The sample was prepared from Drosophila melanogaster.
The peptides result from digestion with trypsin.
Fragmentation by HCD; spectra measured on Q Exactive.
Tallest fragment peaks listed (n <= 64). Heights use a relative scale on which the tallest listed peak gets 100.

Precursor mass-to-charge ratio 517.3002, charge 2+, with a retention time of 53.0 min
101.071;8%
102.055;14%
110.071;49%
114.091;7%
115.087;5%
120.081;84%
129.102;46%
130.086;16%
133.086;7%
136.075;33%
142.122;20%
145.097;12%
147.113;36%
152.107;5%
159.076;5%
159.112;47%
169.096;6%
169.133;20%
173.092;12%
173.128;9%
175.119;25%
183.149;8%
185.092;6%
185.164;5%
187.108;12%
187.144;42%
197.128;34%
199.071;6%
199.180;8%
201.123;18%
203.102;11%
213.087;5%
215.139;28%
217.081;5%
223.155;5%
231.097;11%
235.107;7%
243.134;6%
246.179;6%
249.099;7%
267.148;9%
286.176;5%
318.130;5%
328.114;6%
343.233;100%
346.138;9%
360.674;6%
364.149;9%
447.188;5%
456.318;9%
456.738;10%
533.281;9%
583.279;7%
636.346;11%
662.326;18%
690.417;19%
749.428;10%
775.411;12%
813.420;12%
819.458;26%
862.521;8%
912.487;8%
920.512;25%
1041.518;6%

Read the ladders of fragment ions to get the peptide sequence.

Neutral precursor mass: 1032.586 Da, from m/z 517.3002 at charge 2+.

With water plus a proton (19.018) as the starting point, the y ladder from the C-terminus reads:
y1 147.113: +128.095 = K
y2 246.179: +99.066 = V
y3 343.233: +97.054 = P
y4 456.318: +113.085 = L/I
y6 690.417: +234.099 = a gap that could be A + Y, or F + S, or H + P
y7 819.458: +129.041 = E
y8 920.512: +101.054 = T
From the last y ion to the intact peptide (MH+): 113.08 = L/I

What the steps support is LTE(234.099 Da)LPVK; they leave the rest open. Leu and Ile weigh the same, so both are written L.

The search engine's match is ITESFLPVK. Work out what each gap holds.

The gap of 234.099 is SF, calculated 234.100.
Calculated mass 1032.586 Da; observed 1032.586 Da.

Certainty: very high, 99%
Peak assignments: 102.055 is immonium E, 120.081 is immonium F, 129.102 is y1-H2O, 130.086 is y1-NH3, 147.113 is y1, 187.144 is a2, 197.128 is b2-H2O, 199.071 is ES-H2O internal, 203.102 is TE-CO internal, 213.087 is TE-H2O internal, 215.139 is b2, 217.081 is ES internal, 231.097 is TE internal, 235.107 is SF internal, 246.179 is y2, 318.130 is TES internal, 343.233 is y3, 346.138 is ESF-H2O internal, 364.149 is ESF internal, 456.318 is y4, 690.417 is y6, 819.458 is y7, 920.512 is y8